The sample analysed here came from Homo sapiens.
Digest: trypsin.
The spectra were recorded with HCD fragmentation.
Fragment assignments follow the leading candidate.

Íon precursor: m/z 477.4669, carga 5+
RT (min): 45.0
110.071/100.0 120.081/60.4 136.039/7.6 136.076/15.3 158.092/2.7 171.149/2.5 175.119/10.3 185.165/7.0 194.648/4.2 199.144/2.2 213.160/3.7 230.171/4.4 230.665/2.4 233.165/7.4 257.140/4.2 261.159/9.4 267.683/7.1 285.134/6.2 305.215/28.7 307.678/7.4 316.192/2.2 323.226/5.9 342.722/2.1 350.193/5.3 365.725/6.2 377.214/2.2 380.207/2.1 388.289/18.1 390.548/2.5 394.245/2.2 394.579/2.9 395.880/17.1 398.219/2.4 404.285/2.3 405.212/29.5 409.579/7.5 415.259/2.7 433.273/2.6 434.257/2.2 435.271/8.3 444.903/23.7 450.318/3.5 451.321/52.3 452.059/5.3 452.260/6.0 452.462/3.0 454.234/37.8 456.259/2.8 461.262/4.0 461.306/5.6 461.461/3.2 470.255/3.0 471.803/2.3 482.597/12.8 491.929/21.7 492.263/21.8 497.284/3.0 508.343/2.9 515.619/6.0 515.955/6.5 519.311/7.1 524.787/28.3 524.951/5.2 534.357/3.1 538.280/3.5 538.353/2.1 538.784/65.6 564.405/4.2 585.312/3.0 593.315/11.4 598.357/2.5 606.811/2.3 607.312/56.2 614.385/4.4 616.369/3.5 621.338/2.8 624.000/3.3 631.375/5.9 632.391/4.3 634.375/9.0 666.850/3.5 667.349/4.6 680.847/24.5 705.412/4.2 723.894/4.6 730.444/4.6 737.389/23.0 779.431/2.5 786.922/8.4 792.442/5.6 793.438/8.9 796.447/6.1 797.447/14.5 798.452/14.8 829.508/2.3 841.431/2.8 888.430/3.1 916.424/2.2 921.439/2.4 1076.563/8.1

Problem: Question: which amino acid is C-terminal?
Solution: Lysine [K].

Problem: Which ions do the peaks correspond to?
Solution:
| m/z | ion |
|---|---|
| 110.071 | imm H |
| 120.081 | imm F |
| 136.076 | imm Y |
| 171.149 | int. VV-CO |
| 185.165 | int. LV-CO |
| 199.144 | int. VV |
| 213.160 | int. LV |
| 233.165 | int. FL-CO |
| 257.140 | int. HF-CO |
| 261.159 | int. FL |
| 285.134 | int. HF |
| 305.215 | whole tag |
| 377.214 | b3++ |
| 398.219 | int. HFL |
| 405.212 | b6+++ |
| 451.321 | y1 |
| 454.234 | b7+++ |
| 470.255 | b4++ |
| 491.929 | b8+++ |
| 492.263 | b8+++ isotope |
| 497.284 | int. HFLV |
| 524.951 | b9+++ |
| 534.357 | y2-CH4SO |
| 538.784 | b5++ |
| 598.357 | y2 |
| 607.312 | b6++ |
| 680.847 | b7++ |
| 737.389 | b8++ |
| 786.922 | b9++ |
| 1076.563 | b5 |

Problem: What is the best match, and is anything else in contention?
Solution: [+304.2071]-YREWHHFLVVNM[+15.9949]K[+304.2071] 98%

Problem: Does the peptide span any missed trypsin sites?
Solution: 1, located after R2.

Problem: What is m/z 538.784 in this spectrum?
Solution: m/z 538.784: b5++, the first 5 residues (YREWH), charge 2+.

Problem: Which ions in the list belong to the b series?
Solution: b3, b4, b5, b6, b7, b8 and b9.